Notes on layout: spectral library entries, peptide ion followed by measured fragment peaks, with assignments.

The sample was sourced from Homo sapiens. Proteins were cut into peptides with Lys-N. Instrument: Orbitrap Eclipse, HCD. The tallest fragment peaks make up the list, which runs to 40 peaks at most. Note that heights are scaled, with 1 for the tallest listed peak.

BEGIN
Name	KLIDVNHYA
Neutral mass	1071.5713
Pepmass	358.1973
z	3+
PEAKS
470.297 (rel. int. 1.00) "b4"
129.102 (rel. int. 0.94)
229.030 (rel. int. 0.82)
235.082 (rel. int. 0.65)
252.109 (rel. int. 0.63)
136.076 (rel. int. 0.55) "immonium Y"
197.165 (rel. int. 0.48)
504.213 (rel. int. 0.40) "y4"
120.081 (rel. int. 0.38)
360.024 (rel. int. 0.29)
327.270 (rel. int. 0.28) "a3"
253.117 (rel. int. 0.28) "y2"
389.459 (rel. int. 0.27)
355.275 (rel. int. 0.25) "b3"
END
Confidence: confident

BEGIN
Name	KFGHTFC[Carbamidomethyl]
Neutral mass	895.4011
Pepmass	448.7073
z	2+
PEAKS
179.048 (rel. int. 1.00) "y1"
129.102 (rel. int. 0.43)
120.081 (rel. int. 0.38) "immonium F"
768.308 (rel. int. 0.21) "y6"
326.117 (rel. int. 0.20) "y2"
133.043 (rel. int. 0.18) "immonium C(cam)"
443.201 (rel. int. 0.18) "internal-FGHT"
162.021 (rel. int. 0.17)
750.303 (rel. int. 0.15) "y6-H2O"
553.287 (rel. int. 0.14) "b5-H2O"
342.156 (rel. int. 0.14) "internal-FGH"
470.251 (rel. int. 0.13) "b4"
195.088 (rel. int. 0.10) "internal-GH"
590.275 (rel. int. 0.09)
621.243 (rel. int. 0.09) "y5"
296.134 (rel. int. 0.09) "internal-GHT"
546.208 (rel. int. 0.09) "y4-H2O"
425.185 (rel. int. 0.09)
221.127 (rel. int. 0.08)
239.114 (rel. int. 0.08) "internal-HT"
345.690 (rel. int. 0.08)
572.264 (rel. int. 0.08)
571.298 (rel. int. 0.08) "b5"
337.177 (rel. int. 0.08)
554.280 (rel. int. 0.07)
564.222 (rel. int. 0.07) "y4"
440.198 (rel. int. 0.06) "parent-NH3(2+)"
700.355 (rel. int. 0.06) "b6-H2O"
536.261 (rel. int. 0.06)
278.125 (rel. int. 0.06) "internal-GHT-H2O"
544.271 (rel. int. 0.05)
427.166 (rel. int. 0.05) "y3"
718.366 (rel. int. 0.05) "b6"
277.642 (rel. int. 0.05) "b5-NH3(2+)"
268.633 (rel. int. 0.05)
473.283 (rel. int. 0.05)
690.370 (rel. int. 0.05) "a6"
562.276 (rel. int. 0.05)
286.152 (rel. int. 0.05) "b5(2+)"
231.150 (rel. int. 0.04)
END
Confidence: confident